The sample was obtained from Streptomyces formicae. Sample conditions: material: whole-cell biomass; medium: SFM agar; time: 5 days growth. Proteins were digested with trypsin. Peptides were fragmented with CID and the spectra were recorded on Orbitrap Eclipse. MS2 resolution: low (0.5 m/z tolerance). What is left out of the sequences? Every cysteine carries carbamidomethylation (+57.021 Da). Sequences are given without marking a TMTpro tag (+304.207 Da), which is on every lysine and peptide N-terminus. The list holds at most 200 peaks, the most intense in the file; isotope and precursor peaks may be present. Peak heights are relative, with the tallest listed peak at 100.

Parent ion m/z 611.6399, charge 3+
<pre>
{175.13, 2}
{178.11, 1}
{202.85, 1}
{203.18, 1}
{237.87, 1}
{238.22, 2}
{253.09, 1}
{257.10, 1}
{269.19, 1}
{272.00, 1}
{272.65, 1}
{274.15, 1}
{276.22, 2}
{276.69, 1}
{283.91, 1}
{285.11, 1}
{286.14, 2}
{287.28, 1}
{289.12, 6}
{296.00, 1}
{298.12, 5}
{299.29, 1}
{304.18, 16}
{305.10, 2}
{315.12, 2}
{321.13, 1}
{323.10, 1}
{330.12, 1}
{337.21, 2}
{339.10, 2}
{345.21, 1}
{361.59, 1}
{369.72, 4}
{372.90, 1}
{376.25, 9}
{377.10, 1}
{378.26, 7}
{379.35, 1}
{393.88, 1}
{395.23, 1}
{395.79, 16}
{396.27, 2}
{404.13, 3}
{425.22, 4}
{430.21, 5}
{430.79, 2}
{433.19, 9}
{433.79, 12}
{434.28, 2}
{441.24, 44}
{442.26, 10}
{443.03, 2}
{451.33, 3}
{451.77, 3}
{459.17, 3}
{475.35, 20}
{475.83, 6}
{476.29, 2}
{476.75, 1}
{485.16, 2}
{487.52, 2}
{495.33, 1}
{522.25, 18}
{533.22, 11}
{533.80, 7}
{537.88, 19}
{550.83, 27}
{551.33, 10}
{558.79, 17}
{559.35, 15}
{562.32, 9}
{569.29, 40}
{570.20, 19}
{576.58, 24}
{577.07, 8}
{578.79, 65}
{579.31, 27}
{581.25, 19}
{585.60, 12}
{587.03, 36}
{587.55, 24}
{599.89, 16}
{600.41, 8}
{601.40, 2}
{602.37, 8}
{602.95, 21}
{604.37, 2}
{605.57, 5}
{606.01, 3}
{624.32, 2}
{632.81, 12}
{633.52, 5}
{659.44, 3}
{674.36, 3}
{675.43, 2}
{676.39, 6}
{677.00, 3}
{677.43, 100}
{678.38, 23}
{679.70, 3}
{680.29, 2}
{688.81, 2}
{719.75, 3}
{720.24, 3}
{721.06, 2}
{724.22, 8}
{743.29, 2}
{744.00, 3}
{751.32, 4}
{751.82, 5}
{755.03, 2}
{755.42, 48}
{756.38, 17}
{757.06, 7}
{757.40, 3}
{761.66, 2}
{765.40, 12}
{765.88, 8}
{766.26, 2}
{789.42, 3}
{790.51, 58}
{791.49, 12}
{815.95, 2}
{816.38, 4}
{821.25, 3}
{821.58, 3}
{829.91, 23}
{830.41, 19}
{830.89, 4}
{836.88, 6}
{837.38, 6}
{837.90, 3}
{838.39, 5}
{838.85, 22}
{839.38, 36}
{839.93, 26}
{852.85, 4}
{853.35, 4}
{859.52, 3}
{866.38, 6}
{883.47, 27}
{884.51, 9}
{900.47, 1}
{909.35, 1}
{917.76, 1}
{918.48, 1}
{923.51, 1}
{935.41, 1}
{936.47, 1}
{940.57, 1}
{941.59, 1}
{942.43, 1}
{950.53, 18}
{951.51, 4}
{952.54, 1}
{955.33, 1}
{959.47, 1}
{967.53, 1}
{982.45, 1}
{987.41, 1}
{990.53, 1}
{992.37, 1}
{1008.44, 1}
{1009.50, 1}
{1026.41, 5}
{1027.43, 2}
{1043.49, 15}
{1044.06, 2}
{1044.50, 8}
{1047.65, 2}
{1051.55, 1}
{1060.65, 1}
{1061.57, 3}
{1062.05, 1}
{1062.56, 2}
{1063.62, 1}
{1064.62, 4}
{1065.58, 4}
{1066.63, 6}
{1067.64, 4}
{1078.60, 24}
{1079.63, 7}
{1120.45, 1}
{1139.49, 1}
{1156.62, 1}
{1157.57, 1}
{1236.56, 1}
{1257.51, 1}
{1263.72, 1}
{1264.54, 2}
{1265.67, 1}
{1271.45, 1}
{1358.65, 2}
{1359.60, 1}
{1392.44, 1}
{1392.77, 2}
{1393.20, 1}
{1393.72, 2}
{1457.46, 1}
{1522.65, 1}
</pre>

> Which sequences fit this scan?
AVSDLCQWQHER (99%)

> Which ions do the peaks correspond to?
175.13 y1
304.18 y2
376.25 b1
377.10 b1 iso1
378.26 y5++
395.79 b5++
441.24 y3
475.35 b2
475.83 b6++
522.25 y7++
551.33 y4-H2O
562.32 b3
569.29 y4
570.20 y4 iso1
578.79 y8++
632.81 b8++
659.44 b4-H2O
677.43 b4
678.38 b4 iso1
755.42 y5
756.38 y5 iso1
765.40 b10++
790.51 b5
791.49 b5 iso1
829.91 b11++
883.47 y6
884.51 y6 iso1
950.53 b6
951.51 b6 iso1
1043.49 y7
1061.57 b7-NH3
1078.60 b7
1079.63 b7 iso1
1358.65 y10
1359.60 y10 iso1
1392.77 b9

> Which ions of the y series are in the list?
y1, y2, y3, y4, y5, y6, y7, y8 and y10.

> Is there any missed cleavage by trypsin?
It has none.